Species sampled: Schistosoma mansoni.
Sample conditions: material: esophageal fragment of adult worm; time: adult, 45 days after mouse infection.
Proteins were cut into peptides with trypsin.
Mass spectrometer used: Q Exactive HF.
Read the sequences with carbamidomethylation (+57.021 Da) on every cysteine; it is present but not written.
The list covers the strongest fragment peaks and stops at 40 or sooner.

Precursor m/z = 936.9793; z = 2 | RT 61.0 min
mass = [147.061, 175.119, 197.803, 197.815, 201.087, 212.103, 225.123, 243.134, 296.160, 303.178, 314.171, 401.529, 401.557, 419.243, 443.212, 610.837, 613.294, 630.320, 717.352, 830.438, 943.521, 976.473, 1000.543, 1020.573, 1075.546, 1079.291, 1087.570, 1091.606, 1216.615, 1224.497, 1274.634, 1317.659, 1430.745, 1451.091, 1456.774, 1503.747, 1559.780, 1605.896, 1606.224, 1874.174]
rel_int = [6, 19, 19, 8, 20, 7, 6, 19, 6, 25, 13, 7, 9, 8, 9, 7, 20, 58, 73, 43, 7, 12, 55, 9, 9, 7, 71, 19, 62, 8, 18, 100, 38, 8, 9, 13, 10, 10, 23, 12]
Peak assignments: y12 at 1317.659, y6 at 717.352, y10 at 1087.570, y11 at 1216.615, y5 at 630.320, y9 at 1000.543, y7 at 830.438, y13 at 1430.745, y2 at 303.178, b2 at 201.087, y5-NH3 at 613.294, internal-LE at 243.134, y1 at 175.119, b3 at 314.171, y14 at 1559.780, b4 at 443.212, y8 at 943.521, b3-H2O at 296.160, internal-LE-H2O at 225.123
Top candidate: EALELTESGLLSPTEQR (confidence 0.99)
Mods: none; Theoretical neutral mass: 1871.9476 Da; Intensity explained: 74%; Backbone bonds with an ion: 13 of 16; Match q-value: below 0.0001